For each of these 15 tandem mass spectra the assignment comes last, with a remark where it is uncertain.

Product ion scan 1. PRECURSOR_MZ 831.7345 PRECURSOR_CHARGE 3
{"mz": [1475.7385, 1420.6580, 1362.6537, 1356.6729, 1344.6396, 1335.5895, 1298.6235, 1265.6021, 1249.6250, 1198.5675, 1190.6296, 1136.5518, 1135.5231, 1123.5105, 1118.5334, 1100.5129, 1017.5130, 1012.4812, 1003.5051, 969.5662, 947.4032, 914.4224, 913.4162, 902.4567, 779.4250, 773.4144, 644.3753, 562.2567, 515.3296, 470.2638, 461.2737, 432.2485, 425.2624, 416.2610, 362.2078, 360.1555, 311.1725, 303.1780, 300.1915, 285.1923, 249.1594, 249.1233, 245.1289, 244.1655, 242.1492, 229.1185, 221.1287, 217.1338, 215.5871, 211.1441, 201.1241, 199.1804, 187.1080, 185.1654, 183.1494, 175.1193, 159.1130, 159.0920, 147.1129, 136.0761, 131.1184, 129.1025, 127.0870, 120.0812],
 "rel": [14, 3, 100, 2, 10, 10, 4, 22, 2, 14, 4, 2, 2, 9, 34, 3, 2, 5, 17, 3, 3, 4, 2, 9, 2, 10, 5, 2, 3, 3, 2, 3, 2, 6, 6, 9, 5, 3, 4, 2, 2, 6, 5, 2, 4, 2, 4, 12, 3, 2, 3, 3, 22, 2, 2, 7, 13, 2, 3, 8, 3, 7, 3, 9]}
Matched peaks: y1 +K = 147.1129; y4 +LGD = 432.2485; y7 +YAI = 779.4250; y10 +DNQ = 1136.5518; y11 +L = 1249.6250; y1-H2O = 129.1025; y9-H2O = 1003.5051; y10-H2O = 1118.5334; imm. Y = 136.0761
ID: EGEGPGSMQQLQLDNQYAILGDK isolated at M+2
Probability correct: 60%
Neutral mass: 2492.182 Da (M+2 peak)

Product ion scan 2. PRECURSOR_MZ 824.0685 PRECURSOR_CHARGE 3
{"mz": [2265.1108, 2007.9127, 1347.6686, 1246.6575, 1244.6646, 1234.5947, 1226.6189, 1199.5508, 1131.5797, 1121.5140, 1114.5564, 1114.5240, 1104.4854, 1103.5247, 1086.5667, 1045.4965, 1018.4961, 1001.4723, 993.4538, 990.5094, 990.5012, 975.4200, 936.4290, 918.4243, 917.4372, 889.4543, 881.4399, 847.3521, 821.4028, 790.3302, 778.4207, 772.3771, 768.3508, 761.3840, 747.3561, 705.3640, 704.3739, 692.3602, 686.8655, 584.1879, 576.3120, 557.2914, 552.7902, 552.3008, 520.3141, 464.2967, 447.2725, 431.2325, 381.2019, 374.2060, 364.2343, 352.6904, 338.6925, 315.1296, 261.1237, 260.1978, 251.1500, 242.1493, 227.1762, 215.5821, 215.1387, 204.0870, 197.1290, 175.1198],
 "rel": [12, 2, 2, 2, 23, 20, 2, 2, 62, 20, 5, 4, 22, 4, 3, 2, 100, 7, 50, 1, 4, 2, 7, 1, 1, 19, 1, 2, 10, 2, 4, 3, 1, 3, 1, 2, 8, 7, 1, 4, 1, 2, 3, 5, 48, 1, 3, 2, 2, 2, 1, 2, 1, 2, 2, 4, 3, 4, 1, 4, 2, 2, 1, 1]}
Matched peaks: y2 +LK = 260.1978; y4 +PY = 520.3141; y6 +GD = 692.3602; y7 +E = 821.4028; y8 +D = 936.4290; y9 +G = 993.4538; y10 +Q = 1121.5140; y11 +L = 1234.5947; y12 +I = 1347.6686; b2 +HI = 251.1500; b3 +I = 364.2343; b4 +M[+57.0215] = 552.3008; b16²⁺ = 918.4243; y10-NH3 = 1104.4854; internal EQG = 315.1296; internal PYL = 374.2060
ID: HIIM[+57.0215]EQGQEILQGDEGDPYLK
Probability correct: 70%
Neutral mass: 2469.184 Da

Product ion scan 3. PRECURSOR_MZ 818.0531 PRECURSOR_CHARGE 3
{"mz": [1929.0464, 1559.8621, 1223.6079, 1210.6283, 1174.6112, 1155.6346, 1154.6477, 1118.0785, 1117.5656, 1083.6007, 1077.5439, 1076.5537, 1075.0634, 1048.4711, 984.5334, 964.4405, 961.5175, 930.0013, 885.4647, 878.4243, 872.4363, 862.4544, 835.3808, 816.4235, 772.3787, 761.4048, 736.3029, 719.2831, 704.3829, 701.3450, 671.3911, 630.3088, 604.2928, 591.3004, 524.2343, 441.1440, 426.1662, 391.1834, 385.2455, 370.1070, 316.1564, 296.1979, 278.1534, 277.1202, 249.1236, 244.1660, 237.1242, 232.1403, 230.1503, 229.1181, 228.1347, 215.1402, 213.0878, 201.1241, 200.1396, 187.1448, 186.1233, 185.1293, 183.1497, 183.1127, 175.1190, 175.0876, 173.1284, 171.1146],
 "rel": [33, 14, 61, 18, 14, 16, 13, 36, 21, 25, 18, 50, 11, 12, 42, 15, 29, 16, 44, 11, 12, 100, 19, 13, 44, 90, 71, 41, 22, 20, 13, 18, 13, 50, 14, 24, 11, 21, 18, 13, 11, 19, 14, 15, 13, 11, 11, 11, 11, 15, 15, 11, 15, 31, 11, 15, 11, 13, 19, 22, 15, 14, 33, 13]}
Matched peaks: y3 +DEK = 391.1834; y5 +TV = 591.3004; y6 +L = 704.3829; y7 +G = 761.4048; y8 +T = 862.4544; y9 +V = 961.5175; y10 +D = 1076.5537; y11 +F = 1223.6079; b6 = 736.3029; b7 +V = 835.3808; b6-NH3 = 719.2831; internal YFD = 426.1662
ID: C[+57.0215]NFTNVVETYFDVTGLTVDEK isolated at M+1
Probability correct: 99%
Modified residues: carbamidomethylation on C1
Matched intensity: 38%
Organism: Danio rerio
Neutral mass: 2451.137 Da (M+1 peak)

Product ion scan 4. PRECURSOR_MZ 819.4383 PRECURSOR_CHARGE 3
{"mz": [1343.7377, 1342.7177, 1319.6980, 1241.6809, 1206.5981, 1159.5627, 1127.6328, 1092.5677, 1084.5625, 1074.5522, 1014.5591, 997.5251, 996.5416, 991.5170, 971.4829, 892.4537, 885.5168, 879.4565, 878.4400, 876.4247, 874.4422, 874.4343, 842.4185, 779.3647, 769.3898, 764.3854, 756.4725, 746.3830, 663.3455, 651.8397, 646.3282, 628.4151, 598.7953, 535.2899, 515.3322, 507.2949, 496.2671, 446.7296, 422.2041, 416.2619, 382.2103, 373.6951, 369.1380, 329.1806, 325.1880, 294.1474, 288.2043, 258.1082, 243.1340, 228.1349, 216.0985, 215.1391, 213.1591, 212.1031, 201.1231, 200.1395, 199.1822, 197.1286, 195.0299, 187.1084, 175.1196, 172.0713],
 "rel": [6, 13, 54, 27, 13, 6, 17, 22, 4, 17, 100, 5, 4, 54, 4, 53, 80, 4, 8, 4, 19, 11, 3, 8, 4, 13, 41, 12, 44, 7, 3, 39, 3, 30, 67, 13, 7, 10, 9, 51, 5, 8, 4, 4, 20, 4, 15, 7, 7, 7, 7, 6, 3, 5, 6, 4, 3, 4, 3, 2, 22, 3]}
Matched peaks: none made
ID: no reliable match
Neutral mass: 2455.293 Da

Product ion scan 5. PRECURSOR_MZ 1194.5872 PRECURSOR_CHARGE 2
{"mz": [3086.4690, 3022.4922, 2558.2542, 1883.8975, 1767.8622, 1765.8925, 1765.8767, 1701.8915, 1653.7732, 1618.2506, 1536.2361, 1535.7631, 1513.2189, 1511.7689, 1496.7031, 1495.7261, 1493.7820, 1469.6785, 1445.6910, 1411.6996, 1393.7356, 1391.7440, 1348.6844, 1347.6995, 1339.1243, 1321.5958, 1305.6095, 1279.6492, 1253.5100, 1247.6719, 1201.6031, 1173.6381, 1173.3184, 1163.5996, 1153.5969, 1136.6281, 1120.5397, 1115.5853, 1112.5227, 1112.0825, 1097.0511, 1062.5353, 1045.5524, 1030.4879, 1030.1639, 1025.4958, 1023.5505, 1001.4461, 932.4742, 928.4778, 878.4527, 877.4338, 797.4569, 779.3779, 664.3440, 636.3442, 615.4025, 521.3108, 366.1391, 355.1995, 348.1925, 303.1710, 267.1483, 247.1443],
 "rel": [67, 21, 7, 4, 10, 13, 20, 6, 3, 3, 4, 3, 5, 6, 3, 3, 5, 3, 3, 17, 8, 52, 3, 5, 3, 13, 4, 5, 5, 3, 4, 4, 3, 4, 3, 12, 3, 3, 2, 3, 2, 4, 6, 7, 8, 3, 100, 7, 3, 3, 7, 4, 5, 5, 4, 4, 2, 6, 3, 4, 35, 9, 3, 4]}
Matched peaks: y4 = 521.3108; y6 +YL = 797.4569; y8 +PE = 1023.5505; y9 +I = 1136.6281; b2 +VF = 247.1443
ID: VFIMDNC[+57.0215]EELIPEYLNFIK isolated at M+1
Probability correct: 65%
Neutral mass: 2387.160 Da (M+1 peak)

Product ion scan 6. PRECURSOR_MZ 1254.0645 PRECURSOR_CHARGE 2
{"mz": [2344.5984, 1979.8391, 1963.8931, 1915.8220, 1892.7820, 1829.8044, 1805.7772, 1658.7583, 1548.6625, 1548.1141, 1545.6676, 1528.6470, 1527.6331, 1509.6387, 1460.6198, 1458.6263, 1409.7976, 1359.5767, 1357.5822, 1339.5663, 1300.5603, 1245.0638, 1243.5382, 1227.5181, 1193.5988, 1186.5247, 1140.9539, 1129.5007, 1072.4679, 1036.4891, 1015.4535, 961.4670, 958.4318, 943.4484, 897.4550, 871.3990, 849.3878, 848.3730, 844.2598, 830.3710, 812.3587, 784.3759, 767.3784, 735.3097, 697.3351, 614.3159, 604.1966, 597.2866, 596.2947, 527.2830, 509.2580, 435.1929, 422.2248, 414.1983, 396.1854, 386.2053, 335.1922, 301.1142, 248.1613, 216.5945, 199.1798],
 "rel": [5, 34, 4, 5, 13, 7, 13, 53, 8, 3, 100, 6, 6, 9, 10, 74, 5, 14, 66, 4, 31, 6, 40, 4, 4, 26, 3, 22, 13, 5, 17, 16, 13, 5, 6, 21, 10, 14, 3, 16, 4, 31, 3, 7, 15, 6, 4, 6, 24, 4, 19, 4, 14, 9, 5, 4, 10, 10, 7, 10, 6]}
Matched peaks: y2 +TK = 248.1613; y3 +S = 335.1922; y4 +S = 422.2248; y5 +S = 509.2580; y6 +S = 596.2947; y7 +T = 697.3351; y8 +S = 784.3759; y9 +S = 871.3990; y10 +S = 958.4318; y11 +G = 1015.4535; y12 +G = 1072.4679; y13 +G = 1129.5007; y14 +G = 1186.5247; y15 +G = 1243.5382; y16 +G = 1300.5603; y17 +G = 1357.5822; y18 +T = 1458.6263; y19 +S = 1545.6676; y20 +I = 1658.7583; y21 +M[+15.9949] = 1805.7772; y23 +SS = 1979.8391; b6 = 527.2830; b7 +S = 614.3159; b9 +SM[+15.9949] = 848.3730; b10 +I = 961.4670; y17-H2O = 1339.5663; y19-H2O = 1527.6331; y19-NH3 = 1528.6470; b9-H2O = 830.3710; b10-H2O = 943.4484; a2 = 199.1798; prec-NH3²⁺ = 1245.0638; internal DGGA = 301.1142; internal SSM[+15.9949]I = 435.1929
ID: LLDGGASSM[+15.9949]ISTGGGGGGGSSSTSSSSTK isolated at M+1
Probability correct: 99%
Modified residues: oxidation on M9
Matched intensity: 81%
Organism: Danio rerio
Neutral mass: 2506.114 Da (M+1 peak)

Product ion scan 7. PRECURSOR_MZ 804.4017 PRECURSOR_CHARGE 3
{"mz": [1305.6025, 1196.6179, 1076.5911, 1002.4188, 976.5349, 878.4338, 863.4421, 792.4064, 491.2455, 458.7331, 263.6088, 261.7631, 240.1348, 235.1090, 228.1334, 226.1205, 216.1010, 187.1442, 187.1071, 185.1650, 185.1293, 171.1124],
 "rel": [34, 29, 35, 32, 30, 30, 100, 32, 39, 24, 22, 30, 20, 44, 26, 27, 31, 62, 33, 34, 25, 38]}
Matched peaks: y4 = 491.2455; y7 +TSL = 792.4064; y8 +A = 863.4421; y9 +L = 976.5349; y11 +GY = 1196.6179; b2 +VS = 187.1071; b8 = 1002.4188
ID: VSFQEYM[+15.9949]TLVGYLATSLSEQK isolated at M+1
Probability correct: 90%
Modified residues: oxidation on M7
Matched intensity: 38%
Organism: Danio rerio
Neutral mass: 2410.183 Da (M+1 peak)

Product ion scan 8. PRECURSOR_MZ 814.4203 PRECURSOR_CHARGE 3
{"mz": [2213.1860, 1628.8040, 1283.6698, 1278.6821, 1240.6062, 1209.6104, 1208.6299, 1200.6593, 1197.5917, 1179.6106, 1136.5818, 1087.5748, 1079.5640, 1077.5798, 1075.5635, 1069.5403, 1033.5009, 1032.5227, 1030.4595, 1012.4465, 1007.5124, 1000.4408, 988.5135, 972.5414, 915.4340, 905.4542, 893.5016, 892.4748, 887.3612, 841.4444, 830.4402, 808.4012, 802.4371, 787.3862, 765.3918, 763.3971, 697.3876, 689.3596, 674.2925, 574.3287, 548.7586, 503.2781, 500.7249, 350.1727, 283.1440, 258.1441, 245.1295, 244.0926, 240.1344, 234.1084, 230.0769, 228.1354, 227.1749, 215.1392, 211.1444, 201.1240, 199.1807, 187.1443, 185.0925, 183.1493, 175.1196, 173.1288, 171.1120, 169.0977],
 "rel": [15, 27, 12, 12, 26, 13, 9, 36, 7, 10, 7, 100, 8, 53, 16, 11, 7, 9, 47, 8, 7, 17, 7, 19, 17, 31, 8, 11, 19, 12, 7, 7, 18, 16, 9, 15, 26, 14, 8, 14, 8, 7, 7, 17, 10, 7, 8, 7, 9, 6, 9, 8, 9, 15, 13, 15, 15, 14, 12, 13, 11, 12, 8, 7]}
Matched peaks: y1 +R = 175.1196; y5 = 574.3287; y6 +D = 689.3596; y7 +L = 802.4371; y9 +GL = 972.5414; y10 +N[+0.9840] = 1087.5748; y11 +L = 1200.6593; b5 = 674.2925; b6 +L = 787.3862; b7 +Q = 915.4340; b8 +D = 1030.4595; b10 +PL = 1240.6062; y13-NH3²⁺ = 697.3876; y19-NH3²⁺ = 1069.5403; b8-H2O = 1012.4465; b18-H2O²⁺ = 1032.5227; prec-NH3³⁺ = 808.4012; internal GL = 171.1120; internal PL-CO = 183.1493; internal LL-CO = 199.1807; internal PL = 211.1444; internal LL = 227.1749; internal QD = 244.0926
ID: ERDC[+57.0215]LLQDPLLN[+0.9840]GLLDSQALR isolated at M+1
Probability correct: 90%
Modified residues: carbamidomethylation on C4 and deamidation on N12
Matched intensity: 47%
Organism: Danio rerio
Neutral mass: 2440.239 Da (M+1 peak)

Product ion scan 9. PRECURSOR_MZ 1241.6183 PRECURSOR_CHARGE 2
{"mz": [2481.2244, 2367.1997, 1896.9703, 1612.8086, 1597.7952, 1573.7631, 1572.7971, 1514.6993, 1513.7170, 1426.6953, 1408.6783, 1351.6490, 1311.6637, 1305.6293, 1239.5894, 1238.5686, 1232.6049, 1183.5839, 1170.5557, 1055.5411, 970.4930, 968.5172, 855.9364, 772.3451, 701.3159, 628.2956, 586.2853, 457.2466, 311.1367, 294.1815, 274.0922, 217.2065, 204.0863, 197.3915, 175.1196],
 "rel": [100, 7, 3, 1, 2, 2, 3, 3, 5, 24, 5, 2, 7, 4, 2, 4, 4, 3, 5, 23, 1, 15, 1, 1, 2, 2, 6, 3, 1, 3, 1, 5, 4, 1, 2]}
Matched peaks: y2 +FK = 294.1815; y3 +Y = 457.2466; y4 +E = 586.2853; y5 +D = 701.3159; y6 +A = 772.3451; y9 +GII = 1055.5411; y10 +N[+0.9840] = 1170.5557; y15 = 1513.7170; b9 = 968.5172; b14 = 1311.6637; b15 +N[+0.9840] = 1426.6953; b15-H2O = 1408.6783; prec-NH3²⁺ = 1232.6049; prec = 2481.2244; internal YF = 311.1367
ID: DRLGLLNADGASGAN[+0.9840]GIIADEYFK isolated at M+1
Probability correct: 90%
Modified residues: deamidation on N15
Matched intensity: 79%
Organism: Danio rerio
Neutral mass: 2481.222 Da (M+1 peak)

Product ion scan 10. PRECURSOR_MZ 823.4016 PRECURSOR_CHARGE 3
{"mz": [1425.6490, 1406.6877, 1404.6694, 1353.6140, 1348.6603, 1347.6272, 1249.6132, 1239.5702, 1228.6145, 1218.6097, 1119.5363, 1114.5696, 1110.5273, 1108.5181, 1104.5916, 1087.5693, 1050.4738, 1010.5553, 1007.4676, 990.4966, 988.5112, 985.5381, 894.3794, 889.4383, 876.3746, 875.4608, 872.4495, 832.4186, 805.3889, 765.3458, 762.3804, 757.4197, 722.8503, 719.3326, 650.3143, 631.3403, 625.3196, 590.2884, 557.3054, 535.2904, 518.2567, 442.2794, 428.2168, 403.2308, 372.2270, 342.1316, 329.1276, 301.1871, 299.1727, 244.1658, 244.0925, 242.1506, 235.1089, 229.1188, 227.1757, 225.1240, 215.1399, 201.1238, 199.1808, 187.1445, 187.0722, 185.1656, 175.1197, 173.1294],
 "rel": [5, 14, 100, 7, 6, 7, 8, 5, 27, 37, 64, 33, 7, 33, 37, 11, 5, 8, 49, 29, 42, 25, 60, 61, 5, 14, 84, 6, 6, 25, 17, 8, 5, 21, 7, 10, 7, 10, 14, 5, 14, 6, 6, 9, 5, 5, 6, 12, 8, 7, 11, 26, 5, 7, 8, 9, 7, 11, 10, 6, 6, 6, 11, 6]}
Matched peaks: y1 +R = 175.1197; y5 = 590.2884; y6 +E = 719.3326; y7 +I = 832.4186; y8 +G = 889.4383; y9 +V = 988.5112; y10 +V = 1087.5693; b2 +LL = 227.1757; y10-H2O²⁺ = 535.2904; b9-H2O = 872.4495; a2 = 199.1808; internal GDA = 244.0925; internal IEAN = 428.2168
ID: LLGDASVSFTNNC[+57.0215]VVGIEANTER isolated at M+2
Probability correct: 60%
Competing matches: LLGDASVSFTN[+0.9840]NC[+57.0215]VVGIEANTER isolated at M+1 15%; LLGDASVSFTNN[+0.9840]C[+57.0215]VVGIEANTER isolated at M+1 15%
Deamidation and a 13C precursor both add about 1 Da.
Organism: Danio rerio
Neutral mass: 2467.183 Da (M+2 peak)
Looks chimeric with: RSVVDSLDIENMTIEDDYAGPK (3+), giving y2 = 244.1658; y3 = 301.1871; y4 = 372.2270; b4 = 442.2794; b5 = 557.3054; y6 = 650.3143; b7 = 757.4197; y7 = 765.3458; y8 = 894.3794; b9 = 985.5381; y9 = 1007.4676; y10 = 1108.5181; b10 = 1114.5696; b11 = 1228.6145

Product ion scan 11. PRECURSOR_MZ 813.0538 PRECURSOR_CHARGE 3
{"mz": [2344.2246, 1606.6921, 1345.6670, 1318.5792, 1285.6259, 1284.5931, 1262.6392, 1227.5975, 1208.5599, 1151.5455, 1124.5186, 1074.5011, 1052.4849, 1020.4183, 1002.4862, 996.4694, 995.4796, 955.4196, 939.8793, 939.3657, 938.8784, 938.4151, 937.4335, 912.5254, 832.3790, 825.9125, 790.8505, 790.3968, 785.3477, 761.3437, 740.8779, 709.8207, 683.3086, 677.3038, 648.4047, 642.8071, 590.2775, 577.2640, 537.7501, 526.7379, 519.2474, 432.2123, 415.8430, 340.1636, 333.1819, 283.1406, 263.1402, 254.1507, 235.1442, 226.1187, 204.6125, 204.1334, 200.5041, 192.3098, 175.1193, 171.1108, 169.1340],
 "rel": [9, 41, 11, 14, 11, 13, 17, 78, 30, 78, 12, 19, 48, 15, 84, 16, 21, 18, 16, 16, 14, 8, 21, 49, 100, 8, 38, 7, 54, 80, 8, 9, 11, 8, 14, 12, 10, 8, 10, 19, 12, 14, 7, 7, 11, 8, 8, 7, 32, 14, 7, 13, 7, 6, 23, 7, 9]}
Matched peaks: y5²⁺ = 283.1406; y11 = 1227.5975; y12 +G = 1284.5931; y12²⁺ = 642.8071; b9 = 1052.4849; b9²⁺ = 526.7379; b10 +V = 1151.5455; b11 +G = 1208.5599
ID: TIYDNRMASVGLSDISM[+15.9949]DTTTK isolated at M+2
Probability correct: 35%
Neutral mass: 2436.140 Da (M+2 peak)

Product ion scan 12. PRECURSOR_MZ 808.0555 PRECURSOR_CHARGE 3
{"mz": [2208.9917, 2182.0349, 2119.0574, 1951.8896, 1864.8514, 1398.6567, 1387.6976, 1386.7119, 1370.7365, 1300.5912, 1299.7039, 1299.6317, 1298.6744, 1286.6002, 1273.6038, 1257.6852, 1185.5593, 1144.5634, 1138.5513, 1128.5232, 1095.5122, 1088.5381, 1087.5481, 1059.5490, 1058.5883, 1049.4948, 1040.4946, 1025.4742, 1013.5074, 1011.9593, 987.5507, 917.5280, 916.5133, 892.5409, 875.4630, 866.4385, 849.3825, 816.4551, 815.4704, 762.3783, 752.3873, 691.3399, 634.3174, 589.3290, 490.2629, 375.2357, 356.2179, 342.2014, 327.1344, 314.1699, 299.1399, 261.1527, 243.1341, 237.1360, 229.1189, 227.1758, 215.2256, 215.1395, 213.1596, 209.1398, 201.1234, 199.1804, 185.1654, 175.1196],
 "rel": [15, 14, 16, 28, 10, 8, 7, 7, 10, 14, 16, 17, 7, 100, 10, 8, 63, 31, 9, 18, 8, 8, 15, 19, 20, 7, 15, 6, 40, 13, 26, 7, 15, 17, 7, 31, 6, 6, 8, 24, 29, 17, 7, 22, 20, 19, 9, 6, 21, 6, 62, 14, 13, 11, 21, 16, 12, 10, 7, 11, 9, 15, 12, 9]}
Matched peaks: y9 = 1040.4946; y13²⁺ = 752.3873; y17 = 1864.8514; y18 +S = 1951.8896; y19²⁺ +A = 1011.9593; y20 +W = 2208.9917; b2 +IV = 213.1596; b13²⁺ = 691.3399; b11-NH3 = 1128.5232; a2 = 185.1654
ID: IVWASGC[+57.0215]GSVQHVFSSNEEISK isolated at M+1
Probability correct: 65%
Neutral mass: 2421.145 Da (M+1 peak)

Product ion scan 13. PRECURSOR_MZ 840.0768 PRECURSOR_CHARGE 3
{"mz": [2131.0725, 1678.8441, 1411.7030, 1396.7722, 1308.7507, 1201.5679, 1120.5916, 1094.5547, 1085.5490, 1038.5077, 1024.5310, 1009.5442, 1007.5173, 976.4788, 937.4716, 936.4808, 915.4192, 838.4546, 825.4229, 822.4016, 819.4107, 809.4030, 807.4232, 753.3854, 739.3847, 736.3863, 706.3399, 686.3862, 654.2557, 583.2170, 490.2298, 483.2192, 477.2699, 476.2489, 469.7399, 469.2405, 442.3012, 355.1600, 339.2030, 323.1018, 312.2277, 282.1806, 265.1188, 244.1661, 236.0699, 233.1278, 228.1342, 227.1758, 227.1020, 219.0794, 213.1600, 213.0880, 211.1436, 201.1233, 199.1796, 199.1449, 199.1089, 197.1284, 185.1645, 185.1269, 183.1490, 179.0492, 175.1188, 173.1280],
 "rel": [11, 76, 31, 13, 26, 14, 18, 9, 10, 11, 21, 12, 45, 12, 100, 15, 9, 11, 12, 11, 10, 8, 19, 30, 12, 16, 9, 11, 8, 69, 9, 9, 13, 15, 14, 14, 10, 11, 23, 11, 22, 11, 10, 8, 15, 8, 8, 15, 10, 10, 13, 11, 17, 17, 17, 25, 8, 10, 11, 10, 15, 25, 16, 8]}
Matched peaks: y4 = 476.2489; y6 +FI = 736.3863; y7 +A = 807.4232; y8 +E = 936.4808; y9 +A = 1007.5173; y10 +L = 1120.5916; y13²⁺ +EQQ = 753.3854; b2 +M[+15.9949]A = 219.0794; b5 +SAI = 490.2298
ID: M[+15.9949]ASAIFYNPEQQLAEAFINQSK isolated at M+2
Probability correct: 85%
Modified residues: oxidation on M1
Matched intensity: 16%
Organism: Danio rerio
Neutral mass: 2517.209 Da (M+2 peak)

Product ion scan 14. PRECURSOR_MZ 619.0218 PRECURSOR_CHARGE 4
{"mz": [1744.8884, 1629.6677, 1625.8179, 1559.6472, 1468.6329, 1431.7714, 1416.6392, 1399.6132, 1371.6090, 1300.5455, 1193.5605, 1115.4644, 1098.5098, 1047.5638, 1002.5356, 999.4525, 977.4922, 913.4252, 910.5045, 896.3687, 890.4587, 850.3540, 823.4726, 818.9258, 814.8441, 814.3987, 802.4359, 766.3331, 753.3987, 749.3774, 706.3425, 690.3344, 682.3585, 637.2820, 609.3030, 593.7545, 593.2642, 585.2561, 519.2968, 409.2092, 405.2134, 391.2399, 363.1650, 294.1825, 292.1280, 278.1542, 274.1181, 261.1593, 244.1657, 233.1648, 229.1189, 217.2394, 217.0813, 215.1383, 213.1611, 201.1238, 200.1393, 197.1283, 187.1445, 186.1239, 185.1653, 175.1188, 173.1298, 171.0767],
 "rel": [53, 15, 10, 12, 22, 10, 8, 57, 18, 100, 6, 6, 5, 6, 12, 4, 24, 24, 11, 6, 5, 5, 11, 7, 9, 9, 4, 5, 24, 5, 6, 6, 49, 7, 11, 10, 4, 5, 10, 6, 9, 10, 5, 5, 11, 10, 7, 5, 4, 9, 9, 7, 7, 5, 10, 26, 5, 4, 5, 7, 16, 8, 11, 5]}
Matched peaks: y2 +MK = 278.1542; y3 +L = 391.2399; y4 +Q = 519.2968; y5 +Y = 682.3585; y6 +A = 753.3987; y7 +C[+57.0215] = 913.4252; b6 = 850.3540; b8 +HQ = 1115.4644; b9²⁺ +A = 593.7545; b10 +N = 1300.5455; b11 +V = 1399.6132; b12 +C[+57.0215] = 1559.6472; y12-NH3 = 1468.6329; a2 = 274.1181; internal YQ = 292.1280; internal AYQ = 363.1650; internal YQL = 405.2134
ID: DWDNYRHQANVC[+57.0215]C[+57.0215]AYQLMK isolated at M+1
Probability correct: 99%
Modified residues: carbamidomethylation on C12 and carbamidomethylation on C13
Matched intensity: 46%
Neutral mass: 2472.058 Da (M+1 peak)

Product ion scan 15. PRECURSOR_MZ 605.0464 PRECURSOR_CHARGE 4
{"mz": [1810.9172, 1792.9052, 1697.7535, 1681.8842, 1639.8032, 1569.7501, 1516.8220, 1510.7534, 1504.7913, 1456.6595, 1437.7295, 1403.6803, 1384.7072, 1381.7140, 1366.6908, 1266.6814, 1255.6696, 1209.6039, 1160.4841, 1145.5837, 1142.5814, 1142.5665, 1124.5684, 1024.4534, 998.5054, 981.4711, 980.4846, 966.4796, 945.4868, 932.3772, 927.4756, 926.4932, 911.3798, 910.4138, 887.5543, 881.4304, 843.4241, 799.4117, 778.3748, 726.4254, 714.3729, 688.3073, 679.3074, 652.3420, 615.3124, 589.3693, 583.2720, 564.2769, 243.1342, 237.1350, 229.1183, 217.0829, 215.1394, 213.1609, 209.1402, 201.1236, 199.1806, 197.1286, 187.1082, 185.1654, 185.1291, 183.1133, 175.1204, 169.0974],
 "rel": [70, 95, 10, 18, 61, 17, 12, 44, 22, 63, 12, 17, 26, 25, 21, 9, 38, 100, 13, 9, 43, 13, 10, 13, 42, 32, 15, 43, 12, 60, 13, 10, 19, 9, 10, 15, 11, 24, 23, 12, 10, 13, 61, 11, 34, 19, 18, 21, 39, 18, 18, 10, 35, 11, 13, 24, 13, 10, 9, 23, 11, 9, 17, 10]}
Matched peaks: y1 +R = 175.1204; y5 = 589.3693; y6 +H = 726.4254; y8 +EA = 926.4932; y10 +SE = 1142.5814; y11 +L = 1255.6696; y12 +E = 1384.7072; b5 = 688.3073; b7 +ED = 932.3772; b9 +VE = 1160.4841; y10-H2O = 1124.5684; y12-H2O = 1366.6908
ID: IRC[+57.0215]EEEDVELSEEAHTVLTR isolated at M+2
Probability correct: 90%
Modified residues: carbamidomethylation on C3
Matched intensity: 18%
Organism: Danio rerio
Neutral mass: 2416.156 Da (M+2 peak)

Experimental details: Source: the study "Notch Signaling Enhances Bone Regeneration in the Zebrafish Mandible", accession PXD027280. organism=Danio rerio. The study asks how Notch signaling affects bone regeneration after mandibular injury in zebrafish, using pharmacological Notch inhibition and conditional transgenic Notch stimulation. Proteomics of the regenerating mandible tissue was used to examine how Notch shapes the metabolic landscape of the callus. Proteolytic enzyme: trypsin. Data acquired on Q Exactive HF. These are deconvoluted peaks, so an ion of higher charge, the precursor included, can appear at its 1+ m/z.